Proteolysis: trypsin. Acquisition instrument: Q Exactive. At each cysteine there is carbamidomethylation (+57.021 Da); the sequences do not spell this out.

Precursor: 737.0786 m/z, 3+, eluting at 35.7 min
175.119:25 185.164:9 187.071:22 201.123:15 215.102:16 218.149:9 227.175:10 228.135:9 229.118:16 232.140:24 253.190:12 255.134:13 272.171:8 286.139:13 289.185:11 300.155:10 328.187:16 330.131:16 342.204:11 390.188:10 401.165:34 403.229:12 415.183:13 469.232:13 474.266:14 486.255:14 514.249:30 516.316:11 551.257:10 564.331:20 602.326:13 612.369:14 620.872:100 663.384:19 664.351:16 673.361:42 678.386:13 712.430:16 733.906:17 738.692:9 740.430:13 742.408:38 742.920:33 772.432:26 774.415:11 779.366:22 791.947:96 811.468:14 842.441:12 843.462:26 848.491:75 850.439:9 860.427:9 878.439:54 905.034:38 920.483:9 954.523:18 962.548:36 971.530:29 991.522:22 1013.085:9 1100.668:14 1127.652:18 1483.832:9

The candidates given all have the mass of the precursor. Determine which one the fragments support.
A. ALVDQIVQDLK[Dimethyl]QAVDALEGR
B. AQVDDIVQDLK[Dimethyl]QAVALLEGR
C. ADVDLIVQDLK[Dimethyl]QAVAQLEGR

C, i.e. ADVDLIVQDLK[Dimethyl]QAVAQLEGR. In terms of matched b and y ions, the counts are 3 for A, 3 for B and 22 for C.

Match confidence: probable, 90%
Ions assigned: 175.119 is y1; 232.140 is y2; 474.266 is y4; 602.326 is y5; 673.361 is y6; 772.432 is y7; 843.462 is y8; 971.530 is y9; 1127.652 is y10; 564.331 is y10++; 620.872 is y11++; 678.386 is y12++; 1483.832 is y13; 742.408 is y13++; 791.947 is y14++; 848.491 is y15++; 905.034 is y16++; 962.548 is y17++; 187.071 is b2; 286.139 is b3; 401.165 is b4; 514.249 is b5; 733.906 is y13-NH3++; 486.255 is a5; 201.123 is internal-DL-CO; 215.102 is internal-DV; 227.175 is internal-LI; 228.135 is internal-VQ; 229.118 is internal-DL; 300.155 is internal-LEG; 328.187 is internal-VDL; 330.131 is internal-DVD; 342.204 is internal-DLI